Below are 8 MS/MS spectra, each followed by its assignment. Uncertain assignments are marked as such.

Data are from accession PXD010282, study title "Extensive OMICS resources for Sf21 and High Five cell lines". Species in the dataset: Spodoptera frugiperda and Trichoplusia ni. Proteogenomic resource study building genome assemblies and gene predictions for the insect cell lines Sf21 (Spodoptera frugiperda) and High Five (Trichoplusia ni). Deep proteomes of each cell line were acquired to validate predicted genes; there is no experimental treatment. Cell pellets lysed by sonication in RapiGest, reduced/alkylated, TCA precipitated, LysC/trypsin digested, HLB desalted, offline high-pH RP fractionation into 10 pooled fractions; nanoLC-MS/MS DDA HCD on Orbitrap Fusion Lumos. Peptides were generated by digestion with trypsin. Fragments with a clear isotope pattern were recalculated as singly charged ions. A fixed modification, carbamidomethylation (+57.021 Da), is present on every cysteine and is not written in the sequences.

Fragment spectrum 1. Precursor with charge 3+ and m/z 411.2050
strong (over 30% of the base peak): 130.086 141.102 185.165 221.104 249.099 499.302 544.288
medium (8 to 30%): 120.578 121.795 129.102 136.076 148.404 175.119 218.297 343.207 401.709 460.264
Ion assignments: y1+ +R (175.119), y3+ +AP (343.207), y5+ +GV (499.302), b2+ +[Gln->pyro-Glu]-QH (249.099), a2+ (221.104)
Candidates, best first:
* [Gln->pyro-Glu]-QHVM[Oxidation]THGVAPR (0.90)
Monoisotopic mass: 1230.5928 Da
Precursor error: +0.3 ppm
Measured neutral mass: 1230.593 Da
Residues whose order the peaks leave open: Q1-H2, V3-H6, G7-V8, A9-P10

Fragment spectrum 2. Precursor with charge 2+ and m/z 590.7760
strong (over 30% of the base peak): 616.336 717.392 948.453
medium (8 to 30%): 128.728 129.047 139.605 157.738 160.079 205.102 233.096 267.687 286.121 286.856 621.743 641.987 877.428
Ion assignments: y6+ (616.336), y7+ +T (717.392), y8+ +C (877.428), y9+ +A (948.453), b2+ +MT (233.096), b3-H2O+ (286.121), a2+ (205.102)
Candidates, best first:
* MTACTPTTAAR (0.90)
Monoisotopic mass: 1179.5376 Da
Precursor error: -0.2 ppm
Measured neutral mass: 1179.537 Da
Residues whose order the peaks leave open: M1-T2, P6-R11

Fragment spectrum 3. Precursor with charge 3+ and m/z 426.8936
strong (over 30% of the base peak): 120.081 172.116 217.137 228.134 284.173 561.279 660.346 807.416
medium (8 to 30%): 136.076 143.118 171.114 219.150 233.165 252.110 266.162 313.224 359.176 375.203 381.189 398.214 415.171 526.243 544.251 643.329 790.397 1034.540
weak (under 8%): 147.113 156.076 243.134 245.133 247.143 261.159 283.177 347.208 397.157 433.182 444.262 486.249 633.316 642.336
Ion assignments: y1+ +K (147.113), y2+ +H (284.173), y3+ +N (398.214), y4+ +Y (561.279), y5+ +V (660.346), y6+ +F (807.416), y9+ +GGL (1034.540), b2+ +MI (245.133), b4+ +GG (359.176), y2-H2O+ (266.162), y3-NH3+ (381.189), y4-NH3+ (544.251), y5-NH3+ (643.329), y6-NH3+ (790.397), a2+ (217.137), int. IG-CO (143.118), int. IG (171.114), int. FV-CO (219.150), int. IGG (228.134), int. LF-CO (233.165), int. FV (247.143), int. NH (252.110), int. LF (261.159), int. GGLF (375.203), int. YNH (415.171), imm. F (120.081), imm. Y (136.076)
Candidates, best first:
* MIGGLFVYNHK (0.99)
Monoisotopic mass: 1277.6591 Da
Precursor error: -0.1 ppm
Measured neutral mass: 1277.659 Da
Residues whose order the peaks leave open: M1-I2

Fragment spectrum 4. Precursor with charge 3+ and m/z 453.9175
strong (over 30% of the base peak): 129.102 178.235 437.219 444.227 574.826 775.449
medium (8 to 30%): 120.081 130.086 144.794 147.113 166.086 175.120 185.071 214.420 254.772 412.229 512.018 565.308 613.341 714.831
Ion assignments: y1+ +R (175.120), y3+ +FD (437.219), y4+ +K (565.308), y6+ +PL (775.449), y10++ (574.826), imm. F (120.081)
Candidates, best first:
* NPGSTKPLKFDR (0.90)
Monoisotopic mass: 1358.7306 Da
Precursor error: +0.0 ppm
Measured neutral mass: 1358.731 Da
Residues whose order the peaks leave open: N1-P2, G3-K6, P7-L8, F10-D11

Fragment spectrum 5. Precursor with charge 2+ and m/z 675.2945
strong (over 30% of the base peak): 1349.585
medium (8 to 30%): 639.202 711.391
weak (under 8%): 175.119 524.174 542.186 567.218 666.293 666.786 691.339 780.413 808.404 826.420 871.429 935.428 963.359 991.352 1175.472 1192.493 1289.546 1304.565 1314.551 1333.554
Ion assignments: y1+ +R (175.119), b11+ (1175.472), p-H2O++ (666.293), p-NH3++ (666.786), p+ (1349.585)
Candidates, best first:
* LGMEETPGCEAR (0.60)
* another sequence or form (0.40)
Measured neutral mass: 1348.574 Da

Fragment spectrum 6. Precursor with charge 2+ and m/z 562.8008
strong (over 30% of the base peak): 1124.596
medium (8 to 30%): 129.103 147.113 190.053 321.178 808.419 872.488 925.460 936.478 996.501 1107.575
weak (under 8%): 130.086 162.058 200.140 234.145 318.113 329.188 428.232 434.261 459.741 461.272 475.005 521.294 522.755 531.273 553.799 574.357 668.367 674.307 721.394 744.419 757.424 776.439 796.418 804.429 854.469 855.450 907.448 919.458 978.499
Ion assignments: y1+ +K (147.113), y2+ +S (234.145), y3+ +S (321.178), y4+ +I (434.261), y5+ +S (521.294), y6+ +F (668.367), y7+ +Q (796.418), y8+ +E (925.460), y9+ +A (996.501), b2+ +KA (200.140), b3+ +E (329.188), b7+ (804.429), b9+ +SS (978.499), y1-H2O+ (129.103), y1-NH3+ (130.086), y8-H2O+ (907.448), b6-NH3+ (674.307), p-H2O++ (553.799), p+ (1124.596)
Candidates, best first:
* KAEQFSISSK (0.99)
Monoisotopic mass: 1123.5873 Da
Precursor error: -0.3 ppm
Measured neutral mass: 1123.587 Da
Residues whose order the peaks leave open: none

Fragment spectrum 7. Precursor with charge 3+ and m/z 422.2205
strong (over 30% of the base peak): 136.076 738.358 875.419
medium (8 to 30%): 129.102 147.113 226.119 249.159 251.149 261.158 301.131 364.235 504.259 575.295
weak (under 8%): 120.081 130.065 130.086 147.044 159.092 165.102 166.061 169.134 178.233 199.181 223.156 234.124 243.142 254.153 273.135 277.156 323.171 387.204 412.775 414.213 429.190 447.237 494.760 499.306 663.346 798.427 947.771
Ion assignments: y1+ +K (147.113), y2+ +N (261.158), y3+ +W (447.237), y4+ +G (504.259), y5+ +A (575.295), y6+ +Y (738.358), y7+ +H (875.419), y8++ +I (494.760), b2+ +YL (277.156), y1-H2O+ (129.102), y1-NH3+ (130.086), a2+ (249.159), int. IH-CO (223.156), int. IH (251.149), int. HY-CO (273.135), int. HY (301.131), int. LIH (364.235), int. IHY (414.213), int. HYAG (429.190), imm. Y (136.076), imm. W (159.092)
Candidates, best first:
* YLIHYAGWNK (0.99)
Monoisotopic mass: 1263.6400 Da
Precursor error: -0.3 ppm
Measured neutral mass: 1263.640 Da
Residues whose order the peaks leave open: Y1-L2

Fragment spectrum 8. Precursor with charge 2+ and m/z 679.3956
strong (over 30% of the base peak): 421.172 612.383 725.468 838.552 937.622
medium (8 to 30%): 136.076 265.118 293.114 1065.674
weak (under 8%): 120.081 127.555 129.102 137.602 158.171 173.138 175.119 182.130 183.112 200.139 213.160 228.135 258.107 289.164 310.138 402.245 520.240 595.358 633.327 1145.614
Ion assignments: y1+ +R (175.119), y2+ +N (289.164), y3+ +L (402.245), y5+ +PI (612.383), y6+ +L (725.468), y7+ +L (838.552), y8+ +V (937.622), y9+ +Q (1065.674), b2+ +YE (293.114), b3+ +Q (421.172), b4+ +V (520.240), b5+ +L (633.327), y5-NH3+ (595.358), a2+ (265.118), int. QV-CO (200.139), int. VL (213.160), int. QV (228.135), int. EQ (258.107), imm. Y (136.076)
Candidates, best first:
* YEQVLLPILNR (0.99)
Monoisotopic mass: 1356.7765 Da
Precursor error: +0.1 ppm
Measured neutral mass: 1356.777 Da
Residues whose order the peaks leave open: Y1-E2, P7-I8